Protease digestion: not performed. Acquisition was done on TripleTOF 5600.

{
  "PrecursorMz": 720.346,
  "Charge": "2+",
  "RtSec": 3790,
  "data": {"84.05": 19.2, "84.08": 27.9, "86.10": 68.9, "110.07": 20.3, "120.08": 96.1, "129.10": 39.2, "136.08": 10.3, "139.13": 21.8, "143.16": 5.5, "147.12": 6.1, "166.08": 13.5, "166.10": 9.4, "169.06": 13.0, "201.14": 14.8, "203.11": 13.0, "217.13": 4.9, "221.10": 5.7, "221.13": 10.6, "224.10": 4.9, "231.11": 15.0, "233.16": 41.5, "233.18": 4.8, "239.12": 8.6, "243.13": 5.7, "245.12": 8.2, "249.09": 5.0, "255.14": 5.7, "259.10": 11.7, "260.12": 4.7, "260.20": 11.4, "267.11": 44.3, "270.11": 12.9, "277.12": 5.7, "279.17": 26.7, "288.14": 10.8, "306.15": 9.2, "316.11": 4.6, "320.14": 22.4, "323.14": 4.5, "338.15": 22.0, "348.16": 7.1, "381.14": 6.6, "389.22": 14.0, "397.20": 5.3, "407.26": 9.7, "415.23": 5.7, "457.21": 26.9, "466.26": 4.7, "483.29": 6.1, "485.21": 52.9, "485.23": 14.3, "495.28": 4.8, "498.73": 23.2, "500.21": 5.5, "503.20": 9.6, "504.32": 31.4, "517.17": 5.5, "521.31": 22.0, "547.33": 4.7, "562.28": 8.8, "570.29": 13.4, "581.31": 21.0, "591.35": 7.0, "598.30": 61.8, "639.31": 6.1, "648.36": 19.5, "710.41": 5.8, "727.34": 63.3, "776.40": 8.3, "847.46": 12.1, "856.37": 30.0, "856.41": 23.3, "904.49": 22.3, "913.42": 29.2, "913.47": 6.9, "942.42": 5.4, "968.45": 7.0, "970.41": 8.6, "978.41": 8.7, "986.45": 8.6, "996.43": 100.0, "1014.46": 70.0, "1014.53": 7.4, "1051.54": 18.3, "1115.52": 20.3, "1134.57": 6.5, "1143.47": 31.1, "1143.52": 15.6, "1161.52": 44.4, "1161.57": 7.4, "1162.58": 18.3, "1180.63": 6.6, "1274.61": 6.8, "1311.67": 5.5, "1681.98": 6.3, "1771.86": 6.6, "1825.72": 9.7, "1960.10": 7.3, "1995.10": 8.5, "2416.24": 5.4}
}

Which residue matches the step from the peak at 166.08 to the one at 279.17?
For a gap of 113.09, the match is leucine or isoleucine (L/I), with residue mass 113.08.

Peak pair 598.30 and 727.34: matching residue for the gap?
Subtraction gives 129.04, which matches the residue mass of glutamate (E) (129.04).

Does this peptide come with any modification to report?
None to report.

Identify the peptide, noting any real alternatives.
HEAFIEEGTFLF
Match probability: 99%
Could also be: n/a

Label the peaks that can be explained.
166.08 [y(1)]; 279.17 [y(2)]; 267.11 [b(2)]; 338.15 [b(3)]; 485.21 [b(4)]; 598.30 [b(5)]; 727.34 [b(6)]; 913.42 [b(8)]; 457.21 [b(8)++]; 1014.46 [b(9)]; 1161.52 [b(10)]; 1274.61 [b(11)]; 249.09 [b(2)-H2O]; 320.14 [b(3)-H2O]; 996.43 [b(9)-H2O]; 498.73 [b(9)-H2O++]; 1143.52 [b(10)-H2O]; 239.12 [a(2)]; 243.13 [internal IE]; 316.11 [internal EEG]; 348.16 [internal EAF]; 86.10 [immonium L/I]; 110.07 [immonium H]; 120.08 [immonium F]

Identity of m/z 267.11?
At m/z 267.11 the ion is b(2), which denotes the first 2 residues (HE), charge 1+.

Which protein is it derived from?
S-adenosylmethionine synthase isoform type-2 (MAT2A, P31153), residues 9 to 20.

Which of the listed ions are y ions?
y1 and y2.